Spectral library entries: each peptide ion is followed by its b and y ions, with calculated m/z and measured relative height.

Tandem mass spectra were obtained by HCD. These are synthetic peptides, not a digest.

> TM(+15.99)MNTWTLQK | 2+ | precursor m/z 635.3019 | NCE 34
- 147.113(999) <y1>
- 249.090(412) <b2>
- 275.171(206) <y2>
- 380.131(62) <b3>
- 388.255(195) <y3>
- 489.303(237) <y4>
- 675.382(147) <y5>
- 776.430(223) <y6>
- 890.473(273) <y7>
- 1021.514(505) <y8>

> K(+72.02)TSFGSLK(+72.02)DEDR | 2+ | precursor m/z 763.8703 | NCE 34
- 175.119(331) <y1>
- 290.146(114) <y2>
- 302.171(309) <b2>
- 389.203(200) <b3>
- 419.188(207) <y3>
- 534.215(143) <y4>
- 536.271(12) <b4>
- 569.772(11) <y9^2>
- 680.325(15) <b6>
- 734.332(186) <y5>
- 847.416(130) <y6>
- 934.448(174) <y7>
- 991.469(676) <y8>
- 1138.537(339) <y9>
- 1225.570(999) <y10>
- 1326.617(339) <y11>

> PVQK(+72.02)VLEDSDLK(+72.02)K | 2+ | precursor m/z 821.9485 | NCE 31
- 147.113(282) <y1>
- 197.128(587) <b2>
- 325.187(854) <b3>
- 347.229(708) <y2>
- 369.231(12) <b6^2>
- 460.313(266) <y3>
- 491.266(3) <b8^2>
- 510.266(16) <y8^2>
- 525.303(999) <b4>
- 575.340(108) <y4>
- 624.372(449) <b5>
- 662.372(393) <y5>
- 723.888(70) <y11^2>
- 737.456(214) <b6>
- 773.422(29) <y12^2>
- 777.399(428) <y6>
- 866.498(124) <b7>
- 906.441(467) <y7>
- 981.525(60) <b8>
- 1019.526(984) <y8>
- 1068.557(2) <b9>
- 1118.594(603) <y9>
- 1183.584(78) <b10>
- 1296.668(55) <b11>
- 1318.710(445) <y10>
- 1446.769(162) <y11>
- 1496.784(5) <b12>
- 1545.837(33) <y12>

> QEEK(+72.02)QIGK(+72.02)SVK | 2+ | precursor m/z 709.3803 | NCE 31
- 147.113(999) <y1>
- 246.181(66) <y2>
- 258.108(87) <b2>
- 333.213(649) <y3>
- 387.151(436) <b3>
- 414.709(142) <b6^2>
- 533.329(19) <y4>
- 587.267(193) <b4>
- 590.351(706) <y5>
- 703.435(283) <y6>
- 831.493(360) <y7>
- 885.431(74) <b7>
- 1031.609(324) <y8>
- 1085.547(34) <b8>
- 1160.652(452) <y9>

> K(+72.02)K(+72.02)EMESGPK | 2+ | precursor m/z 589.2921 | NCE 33
- 147.113(88) <y1>
- 244.166(139) <y2>
- 301.187(128) <y3>
- 331.165(7) <b4^2>
- 388.219(242) <y4>
- 389.176(6) <y7^2>
- 401.239(232) <b2>
- 489.234(30) <y8^2>
- 517.262(106) <y5>
- 530.282(147) <b3>
- 648.302(248) <y6>
- 661.323(25) <b4>
- 777.345(999) <y7>
- 790.365(17) <b5>
- 934.419(9) <b7>
- 977.461(526) <y8>

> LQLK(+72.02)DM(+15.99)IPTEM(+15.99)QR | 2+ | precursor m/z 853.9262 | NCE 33
- 175.119(138) <y1>
- 242.150(687) <b2>
- 303.178(49) <y2>
- 355.234(151) <b3>
- 389.182(9) <y6^2>
- 450.213(85) <y3>
- 555.350(38) <b4>
- 579.255(30) <y4>
- 670.377(39) <b5>
- 676.813(12) <y10^2>
- 680.303(46) <y5>
- 733.355(8) <y11^2>
- 777.356(999) <y6>
- 817.412(49) <b6>
- 890.440(107) <y7>
- 930.496(17) <b7>
- 1037.475(88) <y8>
- 1152.502(206) <y9>
- 1352.618(91) <y10>
- 1465.703(57) <y11>